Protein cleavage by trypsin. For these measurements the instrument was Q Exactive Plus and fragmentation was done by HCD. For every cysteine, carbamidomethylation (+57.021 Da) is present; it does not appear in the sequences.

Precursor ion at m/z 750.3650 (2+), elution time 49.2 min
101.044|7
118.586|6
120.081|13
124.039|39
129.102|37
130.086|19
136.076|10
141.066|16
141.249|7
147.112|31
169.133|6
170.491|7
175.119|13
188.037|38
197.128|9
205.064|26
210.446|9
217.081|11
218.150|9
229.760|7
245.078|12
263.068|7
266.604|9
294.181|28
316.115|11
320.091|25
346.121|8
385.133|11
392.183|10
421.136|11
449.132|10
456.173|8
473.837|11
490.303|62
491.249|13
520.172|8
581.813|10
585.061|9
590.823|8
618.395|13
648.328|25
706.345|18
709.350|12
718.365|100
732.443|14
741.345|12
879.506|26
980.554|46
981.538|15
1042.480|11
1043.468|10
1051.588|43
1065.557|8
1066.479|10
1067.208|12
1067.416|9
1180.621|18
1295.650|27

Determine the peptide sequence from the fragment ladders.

The precursor's neutral mass is 1498.715 Da, given m/z 750.3650 and charge 2+.

Here is the y series, read from the C-terminus and starting from water plus a proton (19.018):
y1 147.112: +128.094 = K
y2 294.181: +147.069 = F
y4 490.303: +196.122 = possibly P + V (order not shown)
y5 618.395: +128.092 = K
y6 732.443: +114.048 = N
y7 879.506: +147.063 = F
y8 980.554: +101.048 = T
y9 1051.588: +71.034 = A
y10 1180.621: +129.033 = E
y11 1295.650: +115.029 = D
From the final y ion to the whole peptide (MH+): 204.07 = possibly F + G, or G + M(+15.99) (order not shown)

Here is the b series, read from the N-terminus and starting from a proton (1.007):
b2 205.064: +204.057 = possibly G + M(+15.99) (order not shown)
b3 320.091: +115.027 = D
b4 449.132: +129.041 = E
b5 520.172: +71.040 = A

From these steps alone: <gap 204.057>DEATFNK<gap 196.122>FK.

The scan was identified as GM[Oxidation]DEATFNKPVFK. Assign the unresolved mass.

GM[Oxidation] accounts for the 204.057 gap (calc. 204.057).
PV accounts for the 196.122 gap (calc. 196.121).
Its calculated mass is 1498.713 Da, and the precursor gives 1498.715.

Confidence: very strong
Explained peaks:
| m/z | ion |
|---|---|
| 120.081 | imm(F) |
| 129.102 | y1-H2O |
| 130.086 | y1-NH3 |
| 141.066 | b2-CH4SO |
| 147.112 | y1 |
| 169.133 | internal PV-CO |
| 197.128 | internal PV |
| 205.064 | b2 |
| 217.081 | internal DE-CO |
| 245.078 | internal DE |
| 263.068 | internal M[Oxidation]D |
| 294.181 | y2 |
| 316.115 | internal DEA |
| 320.091 | b3 |
| 385.133 | b4-CH4SO |
| 421.136 | a4 |
| 449.132 | b4 |
| 456.173 | b5-CH4SO |
| 490.303 | y4 |
| 520.172 | b5 |
| 581.813 | y10-H2O++ |
| 590.823 | y10++ |
| 618.395 | y5 |
| 648.328 | y11++ |
| 718.365 | p-CH4SO++ |
| 732.443 | y6 |
| 741.345 | p-H2O++ |
| 879.506 | y7 |
| 980.554 | y8 |
| 1051.588 | y9 |
| 1180.621 | y10 |
| 1295.650 | y11 |